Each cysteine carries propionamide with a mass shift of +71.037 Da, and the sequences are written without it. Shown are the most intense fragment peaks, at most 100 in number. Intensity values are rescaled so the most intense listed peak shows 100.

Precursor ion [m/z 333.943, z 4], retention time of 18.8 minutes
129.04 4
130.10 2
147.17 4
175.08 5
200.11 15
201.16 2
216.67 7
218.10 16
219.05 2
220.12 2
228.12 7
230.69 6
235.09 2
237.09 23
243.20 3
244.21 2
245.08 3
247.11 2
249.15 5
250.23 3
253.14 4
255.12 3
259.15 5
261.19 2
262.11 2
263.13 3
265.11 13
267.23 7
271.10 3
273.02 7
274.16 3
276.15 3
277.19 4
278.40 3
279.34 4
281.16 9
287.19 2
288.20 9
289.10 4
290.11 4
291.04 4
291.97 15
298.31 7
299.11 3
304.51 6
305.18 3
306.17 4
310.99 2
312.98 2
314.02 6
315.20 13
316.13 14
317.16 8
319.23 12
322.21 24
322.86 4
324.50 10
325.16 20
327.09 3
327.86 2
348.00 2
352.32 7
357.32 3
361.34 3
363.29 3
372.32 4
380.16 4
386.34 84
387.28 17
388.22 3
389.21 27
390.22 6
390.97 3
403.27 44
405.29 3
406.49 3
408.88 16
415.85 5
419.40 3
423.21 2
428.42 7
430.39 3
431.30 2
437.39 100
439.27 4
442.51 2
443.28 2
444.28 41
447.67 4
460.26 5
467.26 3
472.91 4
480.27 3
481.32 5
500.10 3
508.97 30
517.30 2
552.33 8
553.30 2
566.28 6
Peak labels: 437.39 y8(2+), 444.28 b8(2+), 508.97 b9(2+), 389.21 b3, 218.10 y2, 408.88 y7(2+), 291.97 b2 or y8(3+), 200.11 y2-H2O, 288.20 y5(2+), 390.22 b3 13C, 460.26 b4, 517.30 b5
Peptide call: KYPAGLKEEVAK
Estimated probability: 0.99
Next best: n/a
Explained intensity: 33%; Bonds covered: 7 of 11; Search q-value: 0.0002; Measured neutral mass: 1331.743 Da; Order not shown by the fragments: K1-P3, L6-K7, A11-K12

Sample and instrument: Sample conditions: run type: fraction series; organism: Methanosaeta and Candidatus Velamenicoccus archaeovorus (enrichment culture); material: cells; medium: methanogenic medium with limonene as carbon source; extract: 10 000 S pellet (10kS cells); fraction: gel slice 02. The peptides come from proteins digested with trypsin. Acquisition: CID on LTQ Orbitrap Velos. Low-resolution MS/MS; allow 0.5 m/z on fragment masses.